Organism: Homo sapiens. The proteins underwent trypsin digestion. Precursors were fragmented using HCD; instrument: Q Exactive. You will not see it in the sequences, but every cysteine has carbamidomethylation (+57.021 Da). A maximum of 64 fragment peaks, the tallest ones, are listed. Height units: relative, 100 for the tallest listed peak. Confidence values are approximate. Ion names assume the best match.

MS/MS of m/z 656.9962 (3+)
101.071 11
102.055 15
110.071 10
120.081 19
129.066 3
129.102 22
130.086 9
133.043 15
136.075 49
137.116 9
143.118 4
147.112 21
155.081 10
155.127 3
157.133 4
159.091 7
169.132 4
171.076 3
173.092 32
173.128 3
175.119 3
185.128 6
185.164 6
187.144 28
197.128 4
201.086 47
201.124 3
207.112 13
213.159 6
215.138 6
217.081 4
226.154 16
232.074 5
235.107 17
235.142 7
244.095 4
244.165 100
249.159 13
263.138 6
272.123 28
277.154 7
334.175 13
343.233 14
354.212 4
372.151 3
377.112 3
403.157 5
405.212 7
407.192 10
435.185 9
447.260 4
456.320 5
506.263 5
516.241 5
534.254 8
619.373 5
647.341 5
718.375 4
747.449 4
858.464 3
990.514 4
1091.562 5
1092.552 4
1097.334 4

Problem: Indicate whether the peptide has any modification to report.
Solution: No, none.

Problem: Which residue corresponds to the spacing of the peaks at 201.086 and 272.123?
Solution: The residue mass of alanine (A) is 71.037, which matches the gap of 71.037.

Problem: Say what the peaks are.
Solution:
147.112	y1+
244.165	y2+
343.233	y3+
456.320	y4+
619.373	y5+
747.449	y6+
990.514	y8+
1091.562	y9+
201.086	b2+
272.123	b3+
435.185	b4+
534.254	b5+
647.341	b6+
718.375	b7+
129.102	y1-H2O+
130.086	y1-NH3+
226.154	y2-H2O+
858.464	y7-NH3+
516.241	b5-H2O+
173.092	a2+
407.192	a4+
506.263	a5+
157.133	internal LA-CO
169.132	internal VP-CO
185.128	internal LA
185.164	internal VL-CO
197.128	internal VP
207.112	internal AY-CO
213.159	internal VL
217.081	internal TD
232.074	internal AC
235.107	internal AY
235.142	internal YV-CO
249.159	internal YL-CO
263.138	internal YV
277.154	internal YL
334.175	internal AYV
372.151	internal DQQ
377.112	internal CTD
405.212	internal QYL
447.260	internal AYVL
101.071	immonium Q
102.055	immonium E
133.043	immonium C(cam)
136.075	immonium Y

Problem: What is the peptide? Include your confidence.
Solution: {"AEAYVLACTDQQYLVPK": "99%"}

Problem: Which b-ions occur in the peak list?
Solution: b2, b3, b4, b5, b6 and b7.